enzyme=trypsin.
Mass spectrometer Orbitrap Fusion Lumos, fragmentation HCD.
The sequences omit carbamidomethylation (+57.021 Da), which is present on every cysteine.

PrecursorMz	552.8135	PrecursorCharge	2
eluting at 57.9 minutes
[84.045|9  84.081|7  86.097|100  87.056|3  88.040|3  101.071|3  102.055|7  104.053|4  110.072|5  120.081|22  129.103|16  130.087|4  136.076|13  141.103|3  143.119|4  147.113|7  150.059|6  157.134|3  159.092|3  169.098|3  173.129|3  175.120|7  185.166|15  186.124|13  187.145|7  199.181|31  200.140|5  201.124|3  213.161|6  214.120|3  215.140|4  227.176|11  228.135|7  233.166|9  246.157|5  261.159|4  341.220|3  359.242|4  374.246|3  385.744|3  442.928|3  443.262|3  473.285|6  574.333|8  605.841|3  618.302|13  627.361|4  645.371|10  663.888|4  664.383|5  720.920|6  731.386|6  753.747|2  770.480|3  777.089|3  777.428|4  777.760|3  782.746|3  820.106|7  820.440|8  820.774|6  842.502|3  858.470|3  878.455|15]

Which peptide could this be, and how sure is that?
LIFIGNWNK (confidence 0.99)

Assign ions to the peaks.
y1 (147.113), y2 (261.159), y5 (618.302), y6 (731.386), y7 (878.455), b2 (227.176), b3 (374.246), y1-H2O (129.103), y1-NH3 (130.087), a2 (199.181), immonium K-NH3 (84.081), immonium L/I (86.097), immonium N (87.056), immonium F (120.081), immonium W (159.092)

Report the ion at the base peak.
m/z 86.097 is labelled immonium L/I, which refers to the immonium ion of leucine or isoleucine.